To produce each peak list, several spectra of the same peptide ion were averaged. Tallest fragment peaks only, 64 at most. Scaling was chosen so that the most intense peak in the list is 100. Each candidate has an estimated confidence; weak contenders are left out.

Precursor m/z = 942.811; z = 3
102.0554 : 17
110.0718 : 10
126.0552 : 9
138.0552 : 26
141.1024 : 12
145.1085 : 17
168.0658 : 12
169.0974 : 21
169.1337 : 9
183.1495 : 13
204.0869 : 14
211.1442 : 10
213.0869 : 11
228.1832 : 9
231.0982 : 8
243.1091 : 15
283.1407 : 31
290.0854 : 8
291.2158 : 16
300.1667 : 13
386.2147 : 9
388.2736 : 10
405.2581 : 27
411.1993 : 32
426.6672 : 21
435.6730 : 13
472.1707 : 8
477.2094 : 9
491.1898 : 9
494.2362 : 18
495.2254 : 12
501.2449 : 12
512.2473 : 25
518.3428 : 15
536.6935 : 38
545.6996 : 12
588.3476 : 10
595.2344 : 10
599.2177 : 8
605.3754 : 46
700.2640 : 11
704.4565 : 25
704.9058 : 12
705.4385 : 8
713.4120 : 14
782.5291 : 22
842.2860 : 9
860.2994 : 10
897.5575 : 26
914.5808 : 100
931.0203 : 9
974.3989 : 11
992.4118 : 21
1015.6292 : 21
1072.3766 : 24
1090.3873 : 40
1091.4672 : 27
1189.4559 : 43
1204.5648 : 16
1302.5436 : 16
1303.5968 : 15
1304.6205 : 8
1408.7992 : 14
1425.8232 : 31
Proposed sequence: (+144.10)-ATS(+79.97)DTC(+57.02)TEVIVPANQTPIVSLK(+144.10)N (confidence 65%); else (+144.10)-AT(+79.97)SDTC(+57.02)TEVIVPANQTPIVSLK(+144.10)N (confidence 35%)
Organism: Mus musculus
Explained peaks (best match): 102.0554 is E immonium | 141.1024 is int(PA-28) | 145.1085 is intact tag | 169.0974 is int(PA) | 183.1495 is int(PI-28) | 211.1442 is int(PI) | 213.0869 is int(TE-18) | 231.0982 is int(TE) | 243.1091 is int(NQ) | 283.1407 is int(PAN) | 386.2147 is b3-98 | 405.2581 is y2 | 411.1993 is int(PANQ) | 501.2449 is b4-98 | 512.2473 is int(PANQT) | 518.3428 is y3 | 588.3476 is y4-17 | 599.2177 is b4 | 605.3754 is y4 | 700.2640 is b5 | 704.9058 is y12-17^2 | 713.4120 is y12^2 | 782.5291 is int(PIVSLK(+144.10)) | 842.2860 is b6-18 | 860.2994 is b6 | 897.5575 is y7-17 | 914.5808 is y7 | 992.4118 is b8-98 | 1015.6292 is y8 | 1072.3766 is b8-18 | 1090.3873 is b8 | 1189.4559 is b9 | 1204.5648 is b10-98 | 1302.5436 is b10 | 1408.7992 is y12-17 | 1425.8232 is y12

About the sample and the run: Taxon: Mus musculus. These are HCD spectra.